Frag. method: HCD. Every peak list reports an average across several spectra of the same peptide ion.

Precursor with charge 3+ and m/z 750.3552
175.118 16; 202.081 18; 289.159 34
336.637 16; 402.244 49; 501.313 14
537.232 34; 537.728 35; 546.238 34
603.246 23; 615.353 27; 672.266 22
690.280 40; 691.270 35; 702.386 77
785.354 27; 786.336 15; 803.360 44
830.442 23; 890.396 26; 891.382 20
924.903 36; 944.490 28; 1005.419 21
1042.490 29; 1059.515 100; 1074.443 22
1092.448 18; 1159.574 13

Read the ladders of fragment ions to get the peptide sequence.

Precursor at m/z 750.3552 and 3+, hence neutral mass 2248.044 Da.

y series from the C-terminal end, starting value H2O + H+ (19.018):
y1 175.118: +156.100 = R
y2 289.159: +114.041 = N
y3 402.244: +113.085 = L/I
y4 501.313: +99.069 = V
y5 615.353: +114.040 = N
y6 702.386: +87.033 = S
y7 830.442: +128.056 = Q
y8 944.490: +114.048 = N
y9 1059.515: +115.025 = D
From the last y ion to the whole peptide (MH+): 1189.54 = a gap that this step does not resolve

b series, read from the N-terminus, beginning at a proton (1.007):
b? 603.246: +602.239 = a gap that this step does not resolve
b? 690.280: +87.034 = S
b? 803.360: +113.080 = L/I
b? 890.396: +87.036 = S

The complement of y 1059.515 lies 300.15 from b 890.396: a gap that this step does not resolve

The steps fix <gap 602.239>SLS<gap 300.15>DNQSNVLNR, where a mass stands for residues that they leave open. I and L are not distinguished.

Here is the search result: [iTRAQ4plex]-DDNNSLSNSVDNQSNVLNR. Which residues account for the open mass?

602.239 Da is [iTRAQ4plex]-DDNN, whose residues add up to 602.242.
300.15 Da is NSV, whose residues add up to 300.143.
Its calculated mass is 2248.044 Da, and the precursor gives 2248.044.

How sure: confident, 99%
Peak assignments: y1+ at 175.118; int(NS) at 202.081; y2+ at 289.159; y3+ at 402.244; y4+ at 501.313; b4+ at 603.246; y5+ at 615.353; b5-H2O+ at 672.266; b5+ at 690.280; y6+ at 702.386; b6-H2O+ at 785.354; b6-NH3+ at 786.336; b6+ at 803.360; y7+ at 830.442; b7+ at 890.396; y8+ at 944.490; y9-NH3+ at 1042.490; y9+ at 1059.515; b9-NH3+ at 1074.443